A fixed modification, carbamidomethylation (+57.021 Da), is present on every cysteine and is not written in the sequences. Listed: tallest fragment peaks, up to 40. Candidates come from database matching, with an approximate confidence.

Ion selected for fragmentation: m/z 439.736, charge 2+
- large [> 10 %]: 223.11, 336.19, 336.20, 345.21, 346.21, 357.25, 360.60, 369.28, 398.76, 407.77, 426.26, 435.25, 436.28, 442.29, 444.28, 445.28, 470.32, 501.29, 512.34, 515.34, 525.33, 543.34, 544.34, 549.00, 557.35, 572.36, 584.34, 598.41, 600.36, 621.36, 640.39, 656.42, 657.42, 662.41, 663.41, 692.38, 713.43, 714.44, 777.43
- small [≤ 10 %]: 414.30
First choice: TDKVVIGM(ox) - near certain, 99%
Elemental formula: C37H67N9O13S
Calculated mass: 877.4579 Da
Share of listed intensity explained: 64%
Cleavages seen: 7 of 7
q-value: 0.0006
Protein match: Alpha-enolase (ENO1, P06733)
Measured neutral mass: 877.457 Da
Order not fixed by the main ion series: none
Explained peaks:
223.11 y2
336.19 y3
345.21 b3
426.26 b4-H2O
435.25 y4
436.28 y4+i
444.28 b4
445.28 b4+i
515.34 a5
525.33 b5-H2O
543.34 b5
544.34 b5+i
656.42 b6
657.42 b6+i
662.41 y6
663.41 y6+i
713.43 b7
777.43 y7

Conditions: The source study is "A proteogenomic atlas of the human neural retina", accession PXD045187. Species sampled: Homo sapiens. Peptides were generated by digestion with chymotrypsin. Acquisition instrument: timsTOF Pro 2. Fragments were measured at unit resolution, so match them within 0.5 m/z.